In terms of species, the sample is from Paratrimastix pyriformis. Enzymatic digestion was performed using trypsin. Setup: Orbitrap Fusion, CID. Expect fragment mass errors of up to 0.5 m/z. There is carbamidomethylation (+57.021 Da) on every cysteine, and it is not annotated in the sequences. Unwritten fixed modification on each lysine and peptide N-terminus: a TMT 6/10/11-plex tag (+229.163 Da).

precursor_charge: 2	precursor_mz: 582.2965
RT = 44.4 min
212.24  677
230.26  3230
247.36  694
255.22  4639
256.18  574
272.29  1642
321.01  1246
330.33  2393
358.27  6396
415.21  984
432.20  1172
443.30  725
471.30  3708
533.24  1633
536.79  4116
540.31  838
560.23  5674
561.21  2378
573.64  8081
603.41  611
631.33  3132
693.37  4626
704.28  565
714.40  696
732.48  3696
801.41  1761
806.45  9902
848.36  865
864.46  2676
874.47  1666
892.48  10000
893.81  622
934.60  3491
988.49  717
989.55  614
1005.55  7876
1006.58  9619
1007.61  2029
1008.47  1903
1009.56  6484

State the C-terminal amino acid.
Arginine [R].

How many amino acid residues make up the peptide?
7 residues long.

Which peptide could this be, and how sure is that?
QLCTCPR (confident, 99%)

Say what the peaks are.
| m/z | ion |
|---|---|
| 272.29 | y2 |
| 432.20 | y3 |
| 533.24 | y4 |
| 693.37 | y5 |
| 806.45 | y6 |
| 358.27 | b1 |
| 471.30 | b2 |
| 631.33 | b3 |
| 732.48 | b4 |
| 892.48 | b5 |
| 989.55 | b6 |
| 255.22 | y2-NH3 |
| 415.21 | y3-NH3 |
| 714.40 | b4-H2O |
| 874.47 | b5-H2O |
| 330.33 | a1 |
| 443.30 | a2 |
| 603.41 | a3 |
| 864.46 | a5 |
| 573.64 | prec-H2O²⁺ |

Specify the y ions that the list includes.
y2, y3, y4, y5 and y6.

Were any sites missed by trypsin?
No missed sites.

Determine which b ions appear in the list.
b1, b2, b3, b4, b5 and b6.